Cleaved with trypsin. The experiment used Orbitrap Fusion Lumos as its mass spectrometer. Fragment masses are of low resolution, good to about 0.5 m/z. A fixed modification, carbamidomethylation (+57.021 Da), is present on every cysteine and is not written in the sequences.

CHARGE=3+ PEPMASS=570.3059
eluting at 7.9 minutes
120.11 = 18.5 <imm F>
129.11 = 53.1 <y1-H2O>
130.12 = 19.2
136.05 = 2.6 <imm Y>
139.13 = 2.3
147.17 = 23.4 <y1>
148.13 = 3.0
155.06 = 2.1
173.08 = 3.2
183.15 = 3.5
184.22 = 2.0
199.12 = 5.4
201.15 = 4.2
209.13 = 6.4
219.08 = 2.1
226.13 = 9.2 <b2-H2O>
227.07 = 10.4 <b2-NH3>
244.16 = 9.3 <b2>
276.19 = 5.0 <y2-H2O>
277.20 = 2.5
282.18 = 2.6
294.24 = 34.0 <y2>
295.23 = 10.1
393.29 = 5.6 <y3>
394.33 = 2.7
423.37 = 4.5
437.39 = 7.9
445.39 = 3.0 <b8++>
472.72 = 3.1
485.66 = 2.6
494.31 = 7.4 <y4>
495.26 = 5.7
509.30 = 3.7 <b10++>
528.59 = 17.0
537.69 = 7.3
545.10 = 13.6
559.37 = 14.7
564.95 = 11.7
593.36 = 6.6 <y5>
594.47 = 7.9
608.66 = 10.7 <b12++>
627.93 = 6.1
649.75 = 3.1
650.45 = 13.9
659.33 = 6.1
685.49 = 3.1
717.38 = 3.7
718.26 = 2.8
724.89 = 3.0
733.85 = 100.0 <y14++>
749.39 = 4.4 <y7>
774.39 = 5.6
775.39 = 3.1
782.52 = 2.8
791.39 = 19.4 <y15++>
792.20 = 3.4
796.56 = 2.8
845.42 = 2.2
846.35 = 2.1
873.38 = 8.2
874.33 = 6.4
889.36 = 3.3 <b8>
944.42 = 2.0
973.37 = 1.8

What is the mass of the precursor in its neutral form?
1707.896 Da, the result of (m/z minus 1.00728) times 3.

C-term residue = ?
K = lysine.

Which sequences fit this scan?
1. KDPDRGYGAGVVTVFK | secure

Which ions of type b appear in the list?
b2, b8, b10 and b12.

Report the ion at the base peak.
Ion y14++ is the peak at m/z 733.85: the last 14 residues (PDRGYGAGVVTVFK), charge 2+.